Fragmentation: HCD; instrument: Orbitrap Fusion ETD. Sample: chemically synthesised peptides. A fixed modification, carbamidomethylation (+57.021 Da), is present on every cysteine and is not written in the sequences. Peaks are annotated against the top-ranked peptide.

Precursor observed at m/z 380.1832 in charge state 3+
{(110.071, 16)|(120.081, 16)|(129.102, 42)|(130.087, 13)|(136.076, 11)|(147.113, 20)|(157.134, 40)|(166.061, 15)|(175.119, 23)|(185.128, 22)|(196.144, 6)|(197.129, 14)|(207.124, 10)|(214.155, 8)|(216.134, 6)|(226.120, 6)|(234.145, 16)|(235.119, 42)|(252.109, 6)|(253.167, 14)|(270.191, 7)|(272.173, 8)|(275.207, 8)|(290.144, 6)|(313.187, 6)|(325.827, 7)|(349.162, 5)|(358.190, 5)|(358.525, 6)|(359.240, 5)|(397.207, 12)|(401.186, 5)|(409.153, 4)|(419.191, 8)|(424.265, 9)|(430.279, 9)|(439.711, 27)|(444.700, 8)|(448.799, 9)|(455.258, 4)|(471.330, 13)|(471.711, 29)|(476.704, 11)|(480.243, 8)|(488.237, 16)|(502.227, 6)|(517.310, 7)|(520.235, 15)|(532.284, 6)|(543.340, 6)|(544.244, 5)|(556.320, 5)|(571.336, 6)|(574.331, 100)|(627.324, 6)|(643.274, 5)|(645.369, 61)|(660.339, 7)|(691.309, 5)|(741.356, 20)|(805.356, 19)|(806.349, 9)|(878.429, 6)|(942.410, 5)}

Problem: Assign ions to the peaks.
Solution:
y1 +K	147.113
y2 +S	234.145
y3 +Y	397.207
y4 +M(+15.99)	544.244
y5 +F	691.309
y6 +N	805.356
y7 +H	942.410
y7(2+)	471.711
y8(2+) +P	520.235
b2 +VP	197.129
y1-H2O	129.102
y1-NH3	130.087
y2-H2O	216.134
y4-CH4SO	480.243
y6-CH4SO	741.356
y7-CH4SO(2+)	439.711
y8-CH4SO(2+)	488.237
PHN internal	349.162
NFM(+15.99) internal	409.153
PHNFM(+15.99) internal	643.274
Imm-H	110.071
Imm-F	120.081
Imm-Y	136.076
y6 M+1	806.349

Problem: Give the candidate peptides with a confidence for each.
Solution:
  VPHNFM(+15.99)YSK (confidence 0.99)

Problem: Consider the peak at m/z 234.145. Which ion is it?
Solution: The signal at m/z 234.145 corresponds to y2, namely the last 2 residues (SK), charge 1+.

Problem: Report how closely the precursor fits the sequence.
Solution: Theory gives m/z 380.1832; the error is then 0.0 ppm.